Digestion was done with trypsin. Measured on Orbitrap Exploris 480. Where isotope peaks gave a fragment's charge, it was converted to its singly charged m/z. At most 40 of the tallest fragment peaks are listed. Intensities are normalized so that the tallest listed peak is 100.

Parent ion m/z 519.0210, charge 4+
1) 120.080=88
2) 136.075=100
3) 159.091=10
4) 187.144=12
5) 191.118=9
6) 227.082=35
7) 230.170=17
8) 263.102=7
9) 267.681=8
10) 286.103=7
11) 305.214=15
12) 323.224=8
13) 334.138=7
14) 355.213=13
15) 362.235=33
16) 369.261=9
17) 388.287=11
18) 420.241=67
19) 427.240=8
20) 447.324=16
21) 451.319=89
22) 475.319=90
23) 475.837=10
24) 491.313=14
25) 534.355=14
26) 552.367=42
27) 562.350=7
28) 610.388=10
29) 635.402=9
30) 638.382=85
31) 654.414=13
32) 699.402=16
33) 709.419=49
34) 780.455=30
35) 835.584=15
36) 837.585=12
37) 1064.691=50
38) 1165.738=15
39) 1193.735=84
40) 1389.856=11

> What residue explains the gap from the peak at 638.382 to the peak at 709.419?
A residue mass of 71.037, that of alanine (A), matches the observed gap of 71.037.

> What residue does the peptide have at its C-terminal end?
Lysine (K).

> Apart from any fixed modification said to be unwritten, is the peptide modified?
Yes. The peptide carries the following: a TMTpro tag on the N-terminus, carbamidomethylation on C8, oxidation on M12 and a TMTpro tag on K13.

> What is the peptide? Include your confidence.
[TMTpro]-GLYAAFDC[Carbamidomethyl]TATM[Oxidation]K[TMTpro]
Conf.: 90%
Competing matches: [TMTpro]-GLYAAFDC[Carbamidomethyl]TAM[Oxidation]TK[TMTpro] (5%)
These differ by one swap of neighbours.

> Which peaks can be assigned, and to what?
- 451.319: y1+
- 699.402: y3+
- 362.235: b1+
- 475.319: b2+
- 638.382: b3+
- 709.419: b4+
- 780.455: b5+
- 534.355: y2-CH4SO+
- 635.402: y3-CH4SO+
- 427.240: y5-H2O++
- 447.324: a2+
- 610.388: a3+
- 263.102: int FD
- 334.138: int AFD
- 120.080: imm(F)
- 136.075: imm(Y)
- 305.214: intact tag

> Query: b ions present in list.
b1, b2, b3, b4 and b5.

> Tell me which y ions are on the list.
y1 and y3.

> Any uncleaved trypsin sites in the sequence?
Missed cleavages: none.